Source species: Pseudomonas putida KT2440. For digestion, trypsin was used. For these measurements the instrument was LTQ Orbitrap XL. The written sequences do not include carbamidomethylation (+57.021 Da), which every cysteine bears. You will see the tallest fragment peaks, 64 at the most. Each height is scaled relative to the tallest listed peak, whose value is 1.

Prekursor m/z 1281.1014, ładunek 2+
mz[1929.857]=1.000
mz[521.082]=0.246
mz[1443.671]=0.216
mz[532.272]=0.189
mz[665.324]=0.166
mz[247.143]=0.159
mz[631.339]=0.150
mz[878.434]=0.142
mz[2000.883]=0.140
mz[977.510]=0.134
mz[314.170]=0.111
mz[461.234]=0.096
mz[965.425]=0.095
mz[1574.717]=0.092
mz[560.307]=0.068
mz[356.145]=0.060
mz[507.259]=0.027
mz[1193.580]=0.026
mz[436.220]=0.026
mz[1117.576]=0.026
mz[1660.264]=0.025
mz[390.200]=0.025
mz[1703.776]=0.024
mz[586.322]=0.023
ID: VFLEAAPEEMYSTDVNVSAAAMSK as its M+1 isotope
Conf.: 0.90
Formula: C111H174N26O39S2
Observed mass: 2560.188 Da (M+1 peak)
Annotation: 436.220 = y4 | 507.259 = y5 | 665.324 = y7 | 878.434 = y9 | 977.510 = y10 | 1193.580 = y12 | 1443.671 = y14 | 1574.717 = y15 | 1703.776 = y16 | 1929.857 = y18 | 965.425 = y18++ | 2000.883 = y19 | 247.143 = b2 | 560.307 = b5 | 631.339 = b6 | 314.170 = internal LEA | 356.145 = internal PEE | 390.200 = internal FLE | 461.234 = internal FLEA